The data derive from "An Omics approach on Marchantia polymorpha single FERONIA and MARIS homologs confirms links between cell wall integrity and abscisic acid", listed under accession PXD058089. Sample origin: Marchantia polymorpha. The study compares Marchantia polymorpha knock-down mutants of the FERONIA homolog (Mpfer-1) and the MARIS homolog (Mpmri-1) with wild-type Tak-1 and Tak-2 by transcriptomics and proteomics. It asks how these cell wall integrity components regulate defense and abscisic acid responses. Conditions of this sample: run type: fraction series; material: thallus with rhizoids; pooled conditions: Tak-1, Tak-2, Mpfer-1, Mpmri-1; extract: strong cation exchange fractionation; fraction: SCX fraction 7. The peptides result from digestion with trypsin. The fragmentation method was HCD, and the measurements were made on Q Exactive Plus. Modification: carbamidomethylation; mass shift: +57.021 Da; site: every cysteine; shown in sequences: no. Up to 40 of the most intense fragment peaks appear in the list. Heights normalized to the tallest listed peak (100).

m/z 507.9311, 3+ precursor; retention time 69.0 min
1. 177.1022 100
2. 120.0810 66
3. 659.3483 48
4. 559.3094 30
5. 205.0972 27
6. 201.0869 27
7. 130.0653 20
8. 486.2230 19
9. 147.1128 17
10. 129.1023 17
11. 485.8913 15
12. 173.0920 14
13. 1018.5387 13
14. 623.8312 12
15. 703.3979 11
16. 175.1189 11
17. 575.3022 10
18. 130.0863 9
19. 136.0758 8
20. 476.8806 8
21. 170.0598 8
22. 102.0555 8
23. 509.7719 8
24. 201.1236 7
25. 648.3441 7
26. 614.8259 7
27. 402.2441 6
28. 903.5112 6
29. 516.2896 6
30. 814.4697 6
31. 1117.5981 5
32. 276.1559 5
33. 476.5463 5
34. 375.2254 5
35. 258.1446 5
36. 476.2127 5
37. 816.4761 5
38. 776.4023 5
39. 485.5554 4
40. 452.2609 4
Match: GFAEVDSIKAEVEK - 99%
Theoretical neutral mass: 1520.7722 Da; Mass error: -0.5 ppm; Intensity explained: 72%; Cleavages seen: 10 of 13; Neutral mass: 1520.771 Da
Fragment annotation:
- a2, 177.1022
- immonium F, 120.0810
- y12(2+), 659.3483
- y10(2+), 559.3094
- b2, 205.0972
- internal-AE, 201.0869
- y1, 147.1128
- y1-H2O, 129.1023
- internal-AE-CO, 173.0920
- y6, 703.3979
- y5, 575.3022
- y1-NH3, 130.0863
- immonium E, 102.0555
- b10(2+), 509.7719
- internal-SI, 201.1236
- y8, 903.5112
- y10, 1117.5981
- y2, 276.1559
- y3, 375.2254
- y2-H2O, 258.1446
- y7, 816.4761
- y8(2+), 452.2609